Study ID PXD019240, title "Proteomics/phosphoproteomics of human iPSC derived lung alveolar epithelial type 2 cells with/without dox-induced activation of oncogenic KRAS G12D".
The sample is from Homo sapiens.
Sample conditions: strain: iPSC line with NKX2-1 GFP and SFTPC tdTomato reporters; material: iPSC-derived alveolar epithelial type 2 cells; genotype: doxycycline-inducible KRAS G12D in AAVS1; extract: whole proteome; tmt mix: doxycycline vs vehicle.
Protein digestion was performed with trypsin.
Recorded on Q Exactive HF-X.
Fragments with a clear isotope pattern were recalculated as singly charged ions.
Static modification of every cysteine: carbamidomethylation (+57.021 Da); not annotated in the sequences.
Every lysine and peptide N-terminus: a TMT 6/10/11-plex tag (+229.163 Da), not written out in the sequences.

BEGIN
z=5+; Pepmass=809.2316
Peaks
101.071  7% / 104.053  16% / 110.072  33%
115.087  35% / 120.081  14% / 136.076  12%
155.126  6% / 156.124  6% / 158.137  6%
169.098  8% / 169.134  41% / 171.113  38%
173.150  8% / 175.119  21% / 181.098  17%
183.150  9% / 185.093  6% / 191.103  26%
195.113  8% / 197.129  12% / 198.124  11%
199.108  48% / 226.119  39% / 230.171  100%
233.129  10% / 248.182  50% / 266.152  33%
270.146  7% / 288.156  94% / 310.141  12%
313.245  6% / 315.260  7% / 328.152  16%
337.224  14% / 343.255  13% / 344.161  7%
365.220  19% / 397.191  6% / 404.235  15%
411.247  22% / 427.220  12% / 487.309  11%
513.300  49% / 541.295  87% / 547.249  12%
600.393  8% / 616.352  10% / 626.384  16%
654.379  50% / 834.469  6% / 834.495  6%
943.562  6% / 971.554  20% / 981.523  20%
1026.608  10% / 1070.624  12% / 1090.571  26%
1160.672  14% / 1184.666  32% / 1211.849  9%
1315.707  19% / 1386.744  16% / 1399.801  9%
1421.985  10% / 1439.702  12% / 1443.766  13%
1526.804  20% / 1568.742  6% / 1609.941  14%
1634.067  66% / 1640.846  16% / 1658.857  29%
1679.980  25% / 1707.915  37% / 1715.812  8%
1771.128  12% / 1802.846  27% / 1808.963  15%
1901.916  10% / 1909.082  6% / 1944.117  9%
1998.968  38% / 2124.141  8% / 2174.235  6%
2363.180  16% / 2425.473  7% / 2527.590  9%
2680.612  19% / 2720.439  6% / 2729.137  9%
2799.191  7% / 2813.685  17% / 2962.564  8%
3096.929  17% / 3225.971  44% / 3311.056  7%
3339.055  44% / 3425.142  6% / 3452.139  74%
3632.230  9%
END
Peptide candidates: {"SSHLPTEVIEKPPAVPVSFEFSDAKDENER": "firm, 99%"}
Modifications: only the fixed ones; Calculated mass: 4041.1304 Da; Precursor mass error: -2.2 ppm; Explained intensity: 35%; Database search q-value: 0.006; Source protein: Microtubule-associated protein 1B (MAP1B, P46821); Neutral mass: 4041.122 Da; Stretches of unproven order: S1-S2, P5-E7, I9-E10, P12-V15, F21-D23, A24-D26, E27-E29
Peaks accounted for: 110.07 (immonium H) | 120.08 (immonium F) | 175.12 (y1+) | 230.17 (whole tag) | 266.15 (int. PPA) | 310.14 (int. PTE-H2O) | 328.15 (int. PTE) | 365.22 (int. PPAV) | 404.24 (b2+) | 427.22 (int. PTEV) | 513.30 (a3+) | 541.30 (b3+) | 547.25 (y4+) | 600.39 (int. IEK) | 626.38 (a4+) | 654.38 (b4+) | 834.47 (b6-H2O+) | 981.52 (b7+) | 1090.57 (y7+) | 1439.70 (y10+) | 1568.74 (y11+) | 1679.98 (b11+) | 1715.81 (y12+) | 1802.85 (y13+) | 1901.92 (y14+) | 1998.97 (y15+) | 2363.18 (y19+) | 2720.44 (y20+) | 2962.56 (y22+)